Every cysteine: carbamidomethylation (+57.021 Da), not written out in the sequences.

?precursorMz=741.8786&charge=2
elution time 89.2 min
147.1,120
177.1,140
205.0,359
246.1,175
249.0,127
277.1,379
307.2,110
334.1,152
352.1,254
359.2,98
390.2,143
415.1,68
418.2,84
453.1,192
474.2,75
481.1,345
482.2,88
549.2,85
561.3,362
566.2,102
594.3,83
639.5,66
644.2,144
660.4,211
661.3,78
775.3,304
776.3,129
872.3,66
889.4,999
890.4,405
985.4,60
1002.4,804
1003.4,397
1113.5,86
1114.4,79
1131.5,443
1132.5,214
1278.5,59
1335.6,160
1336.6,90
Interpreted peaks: 147.1 -> y_1 | 177.1 -> a_2 | 205.0 -> b_2 | 246.1 -> y_2 | 334.1 -> b_3-H2O | 352.1 -> b_3 | 359.2 -> y_3 | 453.1 -> a_4 | 474.2 -> y_4 | 481.1 -> b_4 | 482.2 -> b_4 iso1 | 561.3 -> y_5 | 566.2 -> a_5 or y_10++ | 594.3 -> b_5 | 660.4 -> y_6 | 661.3 -> y_6 iso1 | 775.3 -> y_7 | 776.3 -> y_7 iso1 | 872.3 -> y_8-NH3 | 889.4 -> y_8 | 890.4 -> y_8 iso1 | 985.4 -> y_9-NH3 | 1002.4 -> y_9 | 1003.4 -> y_9 iso1 | 1113.5 -> y_10-H2O | 1131.5 -> y_10 | 1132.5 -> y_10 iso1 | 1278.5 -> y_11 | 1335.6 -> y_12
Suggested sequence: FGFEINDVSDIVK, probability 99%
Modified residues: none
Chemical formula: C68H103N15O22
Precursor error: +1.6 ppm
Matched intensity: 84%
Taxon: Filifactor alocis
Measured neutral mass: 1481.743 Da
Stretches of unproven order: none

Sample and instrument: The sample comes from Filifactor alocis. Experimental condition: material: cells; medium: fastidious anaerobe agar; time: 3 days; extract: tryptic digest (PreOmics iST). Protease for the digest: trypsin. The measurements used Orbitrap Fusion as the mass spectrometer and HCD for fragmentation. Fragment m/z values are accurate only to about 0.5.